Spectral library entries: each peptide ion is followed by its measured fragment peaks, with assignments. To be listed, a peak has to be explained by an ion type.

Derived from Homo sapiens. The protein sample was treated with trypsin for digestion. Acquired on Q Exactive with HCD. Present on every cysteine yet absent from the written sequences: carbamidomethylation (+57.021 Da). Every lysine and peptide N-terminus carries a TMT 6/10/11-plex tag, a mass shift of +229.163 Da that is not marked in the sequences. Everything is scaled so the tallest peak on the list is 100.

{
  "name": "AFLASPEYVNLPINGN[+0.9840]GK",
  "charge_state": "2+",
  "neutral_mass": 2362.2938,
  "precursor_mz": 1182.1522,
  "mz": [136.0755, 227.1030, 230.1704, 273.2125, 301.2072, 376.2762, 390.1653, 420.2800, 433.2974, 448.2759, 489.2338, 533.3675, 548.3274, 561.3599, 603.2757, 605.3438, 632.3971, 691.4373, 701.4065, 719.4260, 912.4938, 929.5254, 945.5281, 1042.6145, 1108.5911, 1156.6473, 1173.6318, 1207.6610, 1321.6948, 1434.7919, 1731.8861],
  "intensity": [5, 4, 44, 10, 28, 11, 5, 11, 100, 43, 4, 8, 12, 41, 2, 14, 50, 10, 4, 48, 5, 59, 15, 9, 13, 8, 4, 11, 15, 11, 2],
  "ann": ["immonium Y", "internal PE", "tag ion", "a1", "b1", "y1", "internal PEY", "a2", "y2", "b2", "internal PEYV", "a3", "y3", "b3", "internal PEYVN", "y4", "b4", "a5", "b5-H2O", "b5", "y7-NH3", "y7", "b7", "y8", "b8", "y9", "precursor-NH3 2+", "b9", "b10", "b11", "y14"]
}
Confidence in the match: high